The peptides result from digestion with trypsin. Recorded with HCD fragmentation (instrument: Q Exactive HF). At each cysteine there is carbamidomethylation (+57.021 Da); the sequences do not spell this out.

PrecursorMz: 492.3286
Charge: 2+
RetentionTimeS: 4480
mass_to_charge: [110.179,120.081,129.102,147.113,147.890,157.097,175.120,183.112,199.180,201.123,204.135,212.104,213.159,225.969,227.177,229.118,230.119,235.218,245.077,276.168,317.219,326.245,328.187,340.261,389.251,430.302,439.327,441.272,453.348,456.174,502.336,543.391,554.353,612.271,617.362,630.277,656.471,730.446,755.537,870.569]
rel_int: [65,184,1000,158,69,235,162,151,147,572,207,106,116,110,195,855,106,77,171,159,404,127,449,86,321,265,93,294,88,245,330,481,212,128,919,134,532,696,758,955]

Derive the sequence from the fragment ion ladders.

A precursor at m/z 492.3286 with charge 2+ means a neutral mass of 982.643 Da.

The y ladder begins at 19.018 (water plus a proton) and is read from the C-terminus:
y1 147.113: +128.095 = K
y2 204.135: +57.022 = G
y3 317.219: +113.084 = L/I
y4 430.302: +113.083 = L/I
y5 543.391: +113.089 = L/I
y6 656.471: +113.080 = L/I
y7 755.537: +99.066 = V
y8 870.569: +115.032 = D
MH+ - last y ion: 113.08 = L/I

b series from the N-terminal end, starting value H+ (1.007):
b2 229.118: +228.111 = a gap that could be D + L/I, or E + V, or M + P
b3 328.187: +99.069 = V
b4 441.272: +113.085 = L/I
b5 554.353: +113.081 = L/I

Spectrum assigned to IDVLLLLGK (calc. 982.643 Da). Telling L from I takes more than these masses.

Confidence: 99%
Ion assignments: 129.10: y1-H2O | 147.11: y1 | 199.18: LL-CO internal | 201.12: a2 | 204.14: y2 | 213.16: VL internal | 227.18: LL internal | 229.12: b2 | 317.22: y3 | 326.25: VLL internal | 328.19: b3 | 340.26: LLL internal | 430.30: y4 | 439.33: VLLL internal | 441.27: b4 | 543.39: y5 | 554.35: b5 | 656.47: y6 | 755.54: y7 | 870.57: y8
Apparently also in the isolation window: GVDEQTIIDILTR (3+), giving 157.10: b2 | 175.12: y1 | 276.17: y2 | 389.25: y3 | 502.34: y4 | 617.36: y5 | 630.28: b6 | 730.45: y6